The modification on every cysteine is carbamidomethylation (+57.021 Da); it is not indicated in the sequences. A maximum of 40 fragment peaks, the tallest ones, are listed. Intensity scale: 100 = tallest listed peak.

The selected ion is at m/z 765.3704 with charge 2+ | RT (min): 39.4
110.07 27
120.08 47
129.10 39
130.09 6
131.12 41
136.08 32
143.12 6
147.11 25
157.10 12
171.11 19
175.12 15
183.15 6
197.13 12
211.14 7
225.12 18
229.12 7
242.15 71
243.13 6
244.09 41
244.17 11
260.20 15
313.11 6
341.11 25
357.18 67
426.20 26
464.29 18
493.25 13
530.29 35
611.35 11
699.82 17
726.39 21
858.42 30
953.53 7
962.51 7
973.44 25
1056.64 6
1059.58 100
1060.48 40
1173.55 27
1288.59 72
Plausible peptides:
1. IQDLSDSCFGFLK (0.99)
Modifications: only the fixed ones; Formula: C68H104N16O22S; Calculated monoisotopic mass: 1528.7232 Da; Explained intensity: 54%; Cleavages seen: 9 of 12; Protein's organism: Homo sapiens; Precursor neutral mass: 1528.726 Da; Residues whose order the peaks leave open: I1-Q2, S7-C8, G10-F11
Ion assignments:
Imm-F	120.08
y1-H2O	129.10
y1-NH3	130.09
y1	147.11
b2-NH3	225.12
internal-DL	229.12
b2	242.15
internal-QD	244.09
y2	260.20
b3	357.18
y4	464.29
y5	611.35
y12-H2O(2+)	699.82
y7	858.42
y8	973.44
y9	1060.48
y11	1288.59

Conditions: The sample was prepared from Homo sapiens. The sample: run type: fraction series; strain: Hep3B; material: cells; health: hepatocellular carcinoma; method: Q Exactive, data-dependent LC-MS/MS; fraction: fraction 10. Fragmentation mode: HCD.